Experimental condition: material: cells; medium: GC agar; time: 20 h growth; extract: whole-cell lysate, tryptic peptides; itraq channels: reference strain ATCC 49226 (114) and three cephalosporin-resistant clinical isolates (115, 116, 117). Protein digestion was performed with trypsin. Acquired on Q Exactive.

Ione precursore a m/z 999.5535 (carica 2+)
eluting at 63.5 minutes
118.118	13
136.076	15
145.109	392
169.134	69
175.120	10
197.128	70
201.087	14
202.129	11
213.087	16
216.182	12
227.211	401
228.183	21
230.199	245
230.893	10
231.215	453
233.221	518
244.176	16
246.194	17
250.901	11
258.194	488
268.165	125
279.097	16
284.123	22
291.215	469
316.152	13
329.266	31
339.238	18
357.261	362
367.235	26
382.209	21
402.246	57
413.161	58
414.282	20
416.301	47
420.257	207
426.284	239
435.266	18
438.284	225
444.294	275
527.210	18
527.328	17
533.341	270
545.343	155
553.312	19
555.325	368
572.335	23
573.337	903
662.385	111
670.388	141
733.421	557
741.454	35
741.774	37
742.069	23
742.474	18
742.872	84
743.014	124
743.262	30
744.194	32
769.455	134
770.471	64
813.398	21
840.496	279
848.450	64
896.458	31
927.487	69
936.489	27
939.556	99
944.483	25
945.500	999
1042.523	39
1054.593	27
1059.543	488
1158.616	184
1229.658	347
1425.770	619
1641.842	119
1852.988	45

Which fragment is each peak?
y7: 945.50
b4: 573.34
y12: 1425.77
y5: 733.42
y8: 1059.54
b1: 258.19
y1: 291.22
whole tag: 145.11
b4-H2O: 555.33
b2: 357.26
y10: 1229.66
b7: 840.50
b3: 444.29
y3: 533.34
a1: 230.20
b3-H2O: 426.28
y2: 420.26
y9: 1158.62
a4: 545.34
b5: 670.39
b6: 769.46
int(PVA): 268.17
y14: 1641.84
y4: 662.39
b8: 939.56
int(PV): 197.13
int(PV-CO): 169.13
y7-H2O: 927.49
y6: 848.45
y2-H2O: 402.25
a3: 416.30
y8-NH3: 1042.52
a2: 329.27
int(PVAV): 367.24
int(PDA): 284.12
int(AVNP): 382.21
int(PD): 213.09
int(AE): 201.09
int(VSE): 316.15

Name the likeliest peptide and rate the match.
[iTRAQ4plex]-LVSEPVAVNPDAELEK[iTRAQ4plex], 0.99

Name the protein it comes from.
Histidinol-phosphatase (ESCNG_50038, A0AB74ERH5), residues 194 to 209; the same sequence is also encoded elsewhere (other genes: 1).

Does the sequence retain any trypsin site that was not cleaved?
There are none.